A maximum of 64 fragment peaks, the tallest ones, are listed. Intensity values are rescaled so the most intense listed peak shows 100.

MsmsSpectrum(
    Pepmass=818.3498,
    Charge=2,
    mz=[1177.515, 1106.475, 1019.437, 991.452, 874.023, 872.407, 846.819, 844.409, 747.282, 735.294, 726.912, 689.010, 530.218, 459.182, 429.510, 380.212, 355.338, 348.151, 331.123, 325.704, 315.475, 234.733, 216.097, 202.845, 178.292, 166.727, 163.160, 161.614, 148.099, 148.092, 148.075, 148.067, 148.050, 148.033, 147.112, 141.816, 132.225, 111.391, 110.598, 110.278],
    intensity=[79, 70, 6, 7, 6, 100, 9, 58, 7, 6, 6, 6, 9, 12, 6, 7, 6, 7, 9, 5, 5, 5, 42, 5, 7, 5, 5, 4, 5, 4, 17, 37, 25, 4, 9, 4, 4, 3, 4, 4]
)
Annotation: y1 +K = 147.112; y8 = 872.407; y9 +M(ox) = 1019.437; y10 +S = 1106.475; y11 +A = 1177.515; b2 +NT = 216.097; b3 +D = 331.123; b4 +Q = 459.182; b5 +A = 530.218
Rank 1: NTDQASM(ox)PDNT(fo)AAQK, uncertain, 45%; NTDQAS(fo)M(ox)PDNTAAQK, uncertain, 40%
Positional isomers that this scan does not fully resolve.
Observed mass: 1634.685 Da

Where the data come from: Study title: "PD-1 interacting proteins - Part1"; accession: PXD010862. The biological source of the sample is Mus musculus. Conditions of this sample: material: CD4+ effector T cells; extract: Strep-Tactin affinity purification of PD-1 complexes. Peptides were generated by digestion with trypsin. The spectra were recorded on Orbitrap Fusion Lumos. Charge deconvolution was applied to those fragments whose charge was readable.